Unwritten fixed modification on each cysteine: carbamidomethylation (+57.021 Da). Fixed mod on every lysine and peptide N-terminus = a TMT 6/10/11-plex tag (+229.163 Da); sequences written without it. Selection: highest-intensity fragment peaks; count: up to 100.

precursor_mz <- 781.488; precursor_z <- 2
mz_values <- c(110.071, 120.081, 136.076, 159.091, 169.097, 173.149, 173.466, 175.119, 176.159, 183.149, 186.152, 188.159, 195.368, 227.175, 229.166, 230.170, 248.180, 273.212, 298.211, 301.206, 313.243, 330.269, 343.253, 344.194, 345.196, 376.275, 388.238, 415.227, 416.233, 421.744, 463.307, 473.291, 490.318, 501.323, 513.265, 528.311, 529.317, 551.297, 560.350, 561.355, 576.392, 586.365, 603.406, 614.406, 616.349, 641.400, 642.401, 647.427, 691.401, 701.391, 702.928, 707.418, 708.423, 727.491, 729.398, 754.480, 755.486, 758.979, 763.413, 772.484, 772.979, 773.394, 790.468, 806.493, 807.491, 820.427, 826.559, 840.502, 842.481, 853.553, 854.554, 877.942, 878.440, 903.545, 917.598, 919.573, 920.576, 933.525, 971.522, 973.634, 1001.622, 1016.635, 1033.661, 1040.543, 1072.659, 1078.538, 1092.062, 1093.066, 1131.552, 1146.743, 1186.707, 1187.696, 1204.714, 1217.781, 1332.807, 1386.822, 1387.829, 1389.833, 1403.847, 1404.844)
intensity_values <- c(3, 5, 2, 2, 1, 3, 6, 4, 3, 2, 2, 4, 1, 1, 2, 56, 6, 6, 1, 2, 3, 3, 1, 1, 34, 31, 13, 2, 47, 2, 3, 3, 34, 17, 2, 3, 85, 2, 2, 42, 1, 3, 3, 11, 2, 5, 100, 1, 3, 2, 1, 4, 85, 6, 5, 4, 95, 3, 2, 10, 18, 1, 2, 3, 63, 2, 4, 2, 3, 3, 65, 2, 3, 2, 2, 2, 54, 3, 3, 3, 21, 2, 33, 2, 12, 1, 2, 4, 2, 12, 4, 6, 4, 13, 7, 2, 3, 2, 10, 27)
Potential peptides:
1) DALLLVFANK | 0.99
PTMs: only the fixed ones; Molecular formula: C68[13C]8H126N14[15N]2O18; Bonds covered: 9 of 9; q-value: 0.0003; Species: Chaetomium thermophilum; Precursor neutral mass: 1560.961 Da; Order not fixed by the main ion series: none
Fragment annotation: b4+ at 642.40, b5+ at 755.49, y4+ at 708.42, b3+ at 529.32, b6+ at 854.55, y5+ at 807.49, tag ion at 230.17, y6+ at 920.58, b2+ at 416.23, y3+ at 561.36, b1+ at 345.20, y2+ at 490.32, y7+ at 1033.66, y1+ at 376.28, b7+ at 1001.62, precursor-NH3++ at 772.98, a3+ at 501.32, a2+ at 388.24, y9+ at 1217.78, b8+ at 1072.66, y8+ at 1146.74, a4+ at 614.41, precursor-H2O++ at 772.48, a5+ at 727.49, immonium F at 120.08, b9+ at 1186.71, a6+ at 826.56, y2-NH3+ at 473.29, y4-NH3+ at 691.40, y6-NH3+ at 903.55, y5-NH3+ at 790.47, y7-NH3+ at 1016.64, LL internal at 227.18, ALL internal at 298.21

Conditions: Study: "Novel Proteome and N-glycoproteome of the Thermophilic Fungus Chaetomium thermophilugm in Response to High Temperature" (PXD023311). Derived from Thermochaetoides thermophila. Conditions of this sample: strain: CGMCC 3.17990; material: mycelium; medium: CCM medium; time: 3 days growth; temperature: 30, 50 and 55 °C mixed in one TMT set; fraction: 7. Digest: trypsin. Instrument used: Q Exactive Plus. Fragmentation used: HCD.